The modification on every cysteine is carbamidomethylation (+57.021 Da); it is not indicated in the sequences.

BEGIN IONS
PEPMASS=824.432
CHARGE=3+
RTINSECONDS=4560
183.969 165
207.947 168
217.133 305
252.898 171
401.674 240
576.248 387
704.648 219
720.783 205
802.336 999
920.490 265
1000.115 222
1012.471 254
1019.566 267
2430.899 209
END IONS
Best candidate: [Delta:H(2)C(2)]-AVVHGILM[Oxidation]GVPVPFPIPEPDGCK, 25%; else another sequence or form, 75%
Fragment matches:
ion	m/z
b(4)^2	217.13
y(7)^2	401.67
y(5)	576.25
y(7)	802.34
b(9)	920.49
y(9)	1012.47
b(10)	1019.57

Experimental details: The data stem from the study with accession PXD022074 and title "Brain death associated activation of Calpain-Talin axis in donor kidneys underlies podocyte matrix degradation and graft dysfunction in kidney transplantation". Derived from Homo sapiens. Sample conditions: run type: fraction series; material: kidney cortex biopsy, pooled; fraction: gel slice 22. Digestion protease: trypsin. The mass spectrometer was Q Exactive HF.